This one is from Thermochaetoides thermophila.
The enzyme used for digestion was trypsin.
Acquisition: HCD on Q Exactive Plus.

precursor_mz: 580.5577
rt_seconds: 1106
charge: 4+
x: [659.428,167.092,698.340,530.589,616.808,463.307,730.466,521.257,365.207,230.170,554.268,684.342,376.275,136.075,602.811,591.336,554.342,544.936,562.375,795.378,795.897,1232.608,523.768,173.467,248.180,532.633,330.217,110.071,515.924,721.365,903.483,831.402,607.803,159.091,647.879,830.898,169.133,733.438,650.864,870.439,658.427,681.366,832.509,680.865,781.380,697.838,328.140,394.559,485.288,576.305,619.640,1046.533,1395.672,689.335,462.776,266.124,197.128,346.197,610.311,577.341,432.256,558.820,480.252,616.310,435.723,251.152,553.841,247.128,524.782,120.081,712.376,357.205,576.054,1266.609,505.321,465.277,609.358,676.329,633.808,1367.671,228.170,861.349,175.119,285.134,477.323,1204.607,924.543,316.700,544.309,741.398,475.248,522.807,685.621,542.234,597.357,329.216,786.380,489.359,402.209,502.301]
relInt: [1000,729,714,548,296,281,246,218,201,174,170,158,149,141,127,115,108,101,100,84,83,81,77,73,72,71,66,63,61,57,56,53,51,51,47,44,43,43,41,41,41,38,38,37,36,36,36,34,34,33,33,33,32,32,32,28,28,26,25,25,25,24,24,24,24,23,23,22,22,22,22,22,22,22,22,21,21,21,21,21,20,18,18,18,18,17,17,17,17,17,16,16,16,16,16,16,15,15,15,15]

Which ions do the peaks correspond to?
376.275 (y1); 463.307 (y2); 562.375 (y3); 659.428 (y4); 330.217 (y4++); 730.466 (y5); 924.543 (y6); 462.776 (y6++); 544.309 (y7++); 680.865 (y9++); 251.152 (b2++); 365.207 (b4++); 480.252 (b6++); 1046.533 (b7); 523.768 (b7++); 1232.608 (b8); 616.808 (b8++); 1395.672 (b9); 698.340 (b9++); 795.378 (b10++); 530.589 (b10+++); 830.898 (b11++); 554.268 (b11+++); 619.640 (b13+++); 597.357 (b3-NH3); 712.376 (b4-NH3); 607.803 (b8-H2O++); 689.335 (b9-H2O++); 786.380 (b10-H2O++); 1204.607 (a8); 1367.671 (a9); 576.054 (precursor-H2O++++); 576.305 (precursor-NH3++++); 169.133 (internal PV-CO); 197.128 (internal PV); 266.124 (internal H[Carbamidomethyl]A); 110.071 (immonium H); 136.075 (immonium Y); 159.091 (immonium W); 230.170 (tag ion); 681.366 (y9++ M+1); 831.402 (b11++ M+1)

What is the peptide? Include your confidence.
[TMT6plex]-DRLDTESWYH[Carbamidomethyl]APVSK[TMT6plex] (0.90)

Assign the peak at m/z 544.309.
The peak at m/z 544.309 is y7++: the last 7 residues (YHAPVSK), charge 2+.

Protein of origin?
Hydrolase-like protein (CTHT_0049390, G0SB94, Chaetomium thermophilum), residues 55 to 69.